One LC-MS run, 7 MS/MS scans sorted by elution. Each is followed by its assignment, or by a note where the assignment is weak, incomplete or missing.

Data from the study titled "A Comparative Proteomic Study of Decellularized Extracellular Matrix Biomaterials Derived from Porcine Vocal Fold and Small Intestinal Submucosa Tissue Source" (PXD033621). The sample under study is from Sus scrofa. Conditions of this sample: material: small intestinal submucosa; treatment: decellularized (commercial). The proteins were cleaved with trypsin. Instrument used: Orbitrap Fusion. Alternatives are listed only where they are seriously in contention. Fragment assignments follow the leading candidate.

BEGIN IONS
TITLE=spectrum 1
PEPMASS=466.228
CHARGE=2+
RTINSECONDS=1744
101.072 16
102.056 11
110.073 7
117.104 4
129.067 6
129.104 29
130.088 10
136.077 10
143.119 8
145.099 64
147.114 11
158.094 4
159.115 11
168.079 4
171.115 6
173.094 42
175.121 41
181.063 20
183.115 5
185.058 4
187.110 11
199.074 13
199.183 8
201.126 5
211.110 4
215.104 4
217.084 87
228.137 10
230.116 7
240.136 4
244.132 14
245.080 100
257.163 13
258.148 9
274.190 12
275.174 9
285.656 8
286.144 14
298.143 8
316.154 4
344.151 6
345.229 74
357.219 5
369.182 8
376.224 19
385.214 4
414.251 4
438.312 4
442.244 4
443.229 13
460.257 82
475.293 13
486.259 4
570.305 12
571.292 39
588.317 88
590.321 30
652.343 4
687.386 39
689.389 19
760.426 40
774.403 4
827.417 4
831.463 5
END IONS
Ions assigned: 175.12 = y_1; 274.19 = y_2; 345.23 = y_3; 460.26 = y_4; 588.32 = y_5; 687.39 = y_6; 245.08 = b_2; 344.15 = b_3; 158.09 = y_1-NH3; 257.16 = y_2-NH3; 442.24 = y_4-H2O; 443.23 = y_4-NH3; 571.29 = y_5-NH3; 217.08 = a_2; 316.15 = a_3; 143.12 = internal AV-CO; 171.12 = internal AV; 228.14 = internal VQ; 286.14 = internal N(deam)AV; 101.07 = imm Q; 102.06 = imm E
Peptide: DEVQN(deam)AVR
Certainty: 99%
Other candidates: none close
Elemental formula: C37H62N12O16
Cleavages seen: 6 of 7
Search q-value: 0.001
Neutral mass: 930.441 Da

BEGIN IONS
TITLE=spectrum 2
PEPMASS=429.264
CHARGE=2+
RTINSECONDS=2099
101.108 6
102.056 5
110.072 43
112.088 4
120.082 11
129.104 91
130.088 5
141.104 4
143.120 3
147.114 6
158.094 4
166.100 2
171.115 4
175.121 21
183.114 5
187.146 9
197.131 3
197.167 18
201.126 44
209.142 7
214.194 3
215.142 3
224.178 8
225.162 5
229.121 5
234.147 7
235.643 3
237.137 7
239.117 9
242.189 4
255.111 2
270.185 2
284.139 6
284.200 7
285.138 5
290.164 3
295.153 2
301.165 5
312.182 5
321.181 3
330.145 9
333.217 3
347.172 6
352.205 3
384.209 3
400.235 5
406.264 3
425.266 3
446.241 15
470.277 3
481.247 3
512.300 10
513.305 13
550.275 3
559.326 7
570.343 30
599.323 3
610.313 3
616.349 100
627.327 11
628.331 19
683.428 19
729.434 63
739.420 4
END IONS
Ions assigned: 175.12 = y_1; 347.17 = y_3; 446.24 = y_4; 559.33 = y_5; 616.35 = y_6; 729.43 = y_7; 242.19 = b_2; 158.09 = y_1-NH3; 330.15 = y_3-NH3; 599.32 = y_6-NH3; 224.18 = b_2-H2O; 225.16 = b_2-NH3; 101.11 = a_1; 214.19 = a_2; 270.19 = internal GLV; 284.20 = internal LGL; 112.09 = imm R-NH3
Peptide: KLGLVGS(fo)R
Certainty: 90%
Other candidates: none close
Elemental formula: C37H68N12O11
Cleavages seen: 6 of 7
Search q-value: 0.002
Neutral mass: 856.513 Da

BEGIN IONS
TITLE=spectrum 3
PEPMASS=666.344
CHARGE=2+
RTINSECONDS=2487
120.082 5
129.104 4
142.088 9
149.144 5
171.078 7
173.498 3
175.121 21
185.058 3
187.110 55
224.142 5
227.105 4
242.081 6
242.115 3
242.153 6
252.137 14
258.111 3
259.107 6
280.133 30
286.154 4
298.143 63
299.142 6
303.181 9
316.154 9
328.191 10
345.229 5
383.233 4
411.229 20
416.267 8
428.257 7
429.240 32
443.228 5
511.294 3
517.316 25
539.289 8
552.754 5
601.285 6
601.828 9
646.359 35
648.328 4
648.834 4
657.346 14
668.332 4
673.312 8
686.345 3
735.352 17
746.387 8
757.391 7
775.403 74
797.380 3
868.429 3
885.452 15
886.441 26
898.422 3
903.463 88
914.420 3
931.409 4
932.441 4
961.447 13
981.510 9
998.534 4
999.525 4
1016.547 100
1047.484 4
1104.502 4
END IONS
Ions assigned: 175.12 = y_1; 303.18 = y_2; 416.27 = y_3; 517.32 = y_4; 646.36 = y_5; 775.40 = y_6; 903.46 = y_7; 1016.55 = y_8; 601.83 = y_9^2; 316.15 = b_2; 429.24 = b_3; 686.35 = b_5; 286.15 = y_2-NH3; 757.39 = y_6-H2O; 885.45 = y_7-H2O; 886.44 = y_7-NH3; 443.23 = y_7-H2O^2; 998.53 = y_8-H2O; 999.53 = y_8-NH3; 298.14 = b_2-H2O; 411.23 = b_3-H2O; 539.29 = b_4-H2O; 668.33 = b_5-H2O; 797.38 = b_6-H2O; 898.42 = b_7-H2O; 657.35 = precursor-H2O^2; 242.15 = internal LQ; 258.11 = internal QE; 428.26 = internal K(cm)LQ
Peptide: EK(cm)LQEETLQR
Certainty: 75%
Other candidates: none close
Neutral mass: 1330.673 Da

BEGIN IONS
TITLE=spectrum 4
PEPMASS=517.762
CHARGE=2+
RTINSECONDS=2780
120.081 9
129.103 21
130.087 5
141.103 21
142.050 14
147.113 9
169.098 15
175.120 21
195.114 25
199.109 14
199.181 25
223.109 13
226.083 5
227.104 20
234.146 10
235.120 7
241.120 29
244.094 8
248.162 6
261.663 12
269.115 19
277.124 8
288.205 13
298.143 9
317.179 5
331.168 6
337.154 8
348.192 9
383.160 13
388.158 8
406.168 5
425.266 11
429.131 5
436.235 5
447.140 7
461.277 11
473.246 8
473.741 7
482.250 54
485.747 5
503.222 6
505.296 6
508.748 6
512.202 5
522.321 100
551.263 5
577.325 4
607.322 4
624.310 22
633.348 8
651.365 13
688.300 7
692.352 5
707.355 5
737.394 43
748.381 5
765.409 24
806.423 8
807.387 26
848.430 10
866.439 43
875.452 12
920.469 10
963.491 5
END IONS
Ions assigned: 147.11 = y_1; 234.15 = y_2; 348.19 = y_3; 461.28 = y_4; 624.31 = y_5; 737.39 = y_6; 866.44 = y_7; 963.49 = y_8; 482.25 = y_8^2; 169.10 = b_2; 298.14 = b_3; 129.10 = y_1-H2O; 130.09 = y_1-NH3; 331.17 = y_3-NH3; 848.43 = y_7-H2O; 473.25 = y_8-H2O^2; 473.74 = y_8-NH3^2; 141.10 = a_2; 388.16 = internal EIM(diox)-H2O; 406.17 = internal EIM(diox); 503.22 = internal PEIM(diox)
Peptide: APEIM(diox)LNSK
Certainty: 90%
Other candidates: none close
Elemental formula: C43H75N11O16S
Cleavages seen: 8 of 8
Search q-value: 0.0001
Neutral mass: 1033.509 Da

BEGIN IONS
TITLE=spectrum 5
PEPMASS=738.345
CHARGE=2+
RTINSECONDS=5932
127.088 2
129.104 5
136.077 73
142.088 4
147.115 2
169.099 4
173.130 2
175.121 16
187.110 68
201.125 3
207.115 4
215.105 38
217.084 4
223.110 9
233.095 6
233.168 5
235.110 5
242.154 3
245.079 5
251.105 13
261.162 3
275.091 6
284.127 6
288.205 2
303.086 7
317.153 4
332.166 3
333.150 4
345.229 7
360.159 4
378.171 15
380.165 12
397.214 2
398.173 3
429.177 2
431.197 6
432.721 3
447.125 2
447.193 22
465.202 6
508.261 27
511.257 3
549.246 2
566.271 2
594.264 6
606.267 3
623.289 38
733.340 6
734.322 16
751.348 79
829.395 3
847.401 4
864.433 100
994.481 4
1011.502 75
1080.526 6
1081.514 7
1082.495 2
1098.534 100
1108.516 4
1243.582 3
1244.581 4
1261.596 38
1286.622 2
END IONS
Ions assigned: 175.12 = y_1; 288.21 = y_2; 345.23 = y_3; 508.26 = y_4; 623.29 = y_5; 751.35 = y_6; 864.43 = y_7; 432.72 = y_7^2; 1011.50 = y_8; 1098.53 = y_9; 1261.60 = y_10; 215.11 = b_2; 378.17 = b_3; 465.20 = b_4; 606.27 = y_5-NH3; 733.34 = y_6-H2O; 734.32 = y_6-NH3; 847.40 = y_7-NH3; 994.48 = y_8-NH3; 1080.53 = y_9-H2O; 1081.51 = y_9-NH3; 1243.58 = y_10-H2O; 1244.58 = y_10-NH3; 360.16 = b_3-H2O; 447.19 = b_4-H2O; 594.26 = b_5-H2O; 187.11 = a_2; 207.12 = internal SF-CO; 223.11 = internal YS-CO; 233.10 = internal YS-H2O; 233.17 = internal FL-CO; 235.11 = internal SF; 242.15 = internal LQ; 251.11 = internal YS; 261.16 = internal FL; 380.17 = internal YSF-H2O; 398.17 = internal YSF; 511.26 = internal YSFL; 136.08 = imm Y
Peptide: DVYSFLQDM(diox)GLR
Certainty: 90%
Other candidates: none close
Elemental formula: C64H98N16O22S
Cleavages seen: 10 of 11
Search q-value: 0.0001
Neutral mass: 1474.675 Da

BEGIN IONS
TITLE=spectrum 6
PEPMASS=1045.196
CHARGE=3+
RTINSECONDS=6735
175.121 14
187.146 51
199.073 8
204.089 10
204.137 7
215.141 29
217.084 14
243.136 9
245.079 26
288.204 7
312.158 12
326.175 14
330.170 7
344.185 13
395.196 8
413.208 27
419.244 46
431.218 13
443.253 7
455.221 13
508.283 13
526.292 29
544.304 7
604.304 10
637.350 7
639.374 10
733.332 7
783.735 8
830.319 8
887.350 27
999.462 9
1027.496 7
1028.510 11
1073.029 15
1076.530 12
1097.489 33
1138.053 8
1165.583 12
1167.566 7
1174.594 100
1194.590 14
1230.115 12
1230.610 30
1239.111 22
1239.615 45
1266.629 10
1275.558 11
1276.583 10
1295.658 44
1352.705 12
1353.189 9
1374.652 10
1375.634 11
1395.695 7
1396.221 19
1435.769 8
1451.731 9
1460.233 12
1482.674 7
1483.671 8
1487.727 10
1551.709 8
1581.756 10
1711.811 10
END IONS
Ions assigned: 204.14 = y_2; 604.30 = y_6; 733.33 = y_7; 1275.56 = y_11; 1374.65 = y_12; 1487.73 = y_13; 1711.81 = y_15; 1076.53 = y_19^2; 1174.59 = y_21^2; 1239.11 = y_22^2; 1295.66 = y_23^2; 1395.70 = y_25^2; 1460.23 = y_26^2; 215.14 = b_2; 344.19 = b_3; 431.22 = b_4; 544.30 = b_5; 1165.58 = y_21-H2O^2; 1230.12 = y_22-H2O^2; 1230.61 = y_22-NH3^2; 1451.73 = y_26-NH3^2; 326.18 = b_3-H2O; 413.21 = b_4-H2O; 526.29 = b_5-H2O; 639.37 = b_6-H2O; 187.15 = a_2; 199.07 = internal ES-H2O; 217.08 = internal ES; 243.14 = internal IE; 312.16 = internal IES-H2O; 330.17 = internal IES; 443.25 = internal IESI; 1239.62 = y_22^2 iso1
Peptide: TIESILEPVAQQISHLVIM(ox)H(ox)EEGEVDGK
Certainty: 35%
Other candidates: none close
Neutral mass: 3132.566 Da

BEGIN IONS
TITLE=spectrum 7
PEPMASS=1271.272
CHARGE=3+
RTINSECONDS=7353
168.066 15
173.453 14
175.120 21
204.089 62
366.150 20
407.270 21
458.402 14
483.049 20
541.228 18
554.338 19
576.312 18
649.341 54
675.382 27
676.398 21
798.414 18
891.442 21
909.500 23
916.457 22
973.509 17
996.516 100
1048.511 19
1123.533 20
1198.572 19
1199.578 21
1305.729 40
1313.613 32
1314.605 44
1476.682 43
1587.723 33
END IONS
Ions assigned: 407.27 = y_3; 554.34 = y_4; 798.41 = y_6; 996.52 = y_8; 1198.57 = y_10; 1313.61 = y_11; 1476.68 = y_12; 576.31 = b_5; 675.38 = b_6; 891.44 = b_8; 1587.72 = y_13-NH3; 1199.58 = y_21-H2O^2
Peptide: FVSEIVDTVYEGGDSIQVGLVQYN(deam)SDPTDEFFLK
Certainty: 90%
Other candidates: none close
Elemental formula: C173H255N37O60
Cleavages seen: 10 of 33
Neutral mass: 3810.794 Da